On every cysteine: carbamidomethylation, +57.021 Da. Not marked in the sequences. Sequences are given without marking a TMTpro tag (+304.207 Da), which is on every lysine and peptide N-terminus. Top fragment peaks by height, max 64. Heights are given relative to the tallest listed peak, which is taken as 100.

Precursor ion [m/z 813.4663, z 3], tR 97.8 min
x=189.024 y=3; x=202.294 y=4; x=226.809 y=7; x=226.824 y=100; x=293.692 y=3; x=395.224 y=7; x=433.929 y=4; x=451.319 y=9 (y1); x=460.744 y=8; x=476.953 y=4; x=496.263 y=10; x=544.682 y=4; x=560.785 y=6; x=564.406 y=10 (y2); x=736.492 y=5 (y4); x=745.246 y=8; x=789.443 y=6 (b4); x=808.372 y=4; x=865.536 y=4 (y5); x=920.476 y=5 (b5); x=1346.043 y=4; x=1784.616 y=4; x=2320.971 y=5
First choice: IDQQMAEAVGILETALK - fairly high, 90%
Mods: only the fixed ones
Formula: C95[13C]14H186N22[15N]4O33S
Calculated monoisotopic mass: 2437.3747 Da
Explained intensity: 17%
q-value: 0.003

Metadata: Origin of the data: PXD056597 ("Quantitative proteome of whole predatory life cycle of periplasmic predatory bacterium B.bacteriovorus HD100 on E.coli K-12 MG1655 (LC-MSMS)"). This one is from Bdellovibrio bacteriovorus HD100. The digestion used trypsin. The data come from Orbitrap Fusion Lumos.